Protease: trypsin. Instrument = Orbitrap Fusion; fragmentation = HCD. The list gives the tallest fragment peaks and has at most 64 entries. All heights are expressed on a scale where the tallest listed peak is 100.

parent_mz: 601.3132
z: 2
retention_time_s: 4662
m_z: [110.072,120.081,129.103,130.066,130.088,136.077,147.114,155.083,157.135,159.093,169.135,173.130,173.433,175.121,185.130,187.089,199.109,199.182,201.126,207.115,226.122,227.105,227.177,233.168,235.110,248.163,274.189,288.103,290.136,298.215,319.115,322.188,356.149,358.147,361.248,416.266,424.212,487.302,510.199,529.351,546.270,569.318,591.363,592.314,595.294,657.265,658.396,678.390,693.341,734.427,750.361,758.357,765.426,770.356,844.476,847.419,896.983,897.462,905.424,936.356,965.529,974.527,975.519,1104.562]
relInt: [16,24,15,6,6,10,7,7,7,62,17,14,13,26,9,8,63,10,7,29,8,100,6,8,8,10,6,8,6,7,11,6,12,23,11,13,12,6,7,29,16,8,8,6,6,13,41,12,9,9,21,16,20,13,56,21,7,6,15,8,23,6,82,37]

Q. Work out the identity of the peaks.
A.
ion	m/z
y1	175.121
y3	416.266
y4	529.351
y5	658.396
y6	844.476
y7	975.519
y8	1104.562
b2	227.105
b3	358.147
a2	199.109
int(LL-28)	199.182
int(LL)	227.177
imm W	159.093

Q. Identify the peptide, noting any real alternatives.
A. {"PEMWELLQR": "near certain, 99%"}

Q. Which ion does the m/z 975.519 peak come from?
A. m/z 975.519 is labelled y7, which refers to the last 7 residues (MWELLQR), charge 1+.

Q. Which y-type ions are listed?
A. y1, y3, y4, y5, y6, y7 and y8.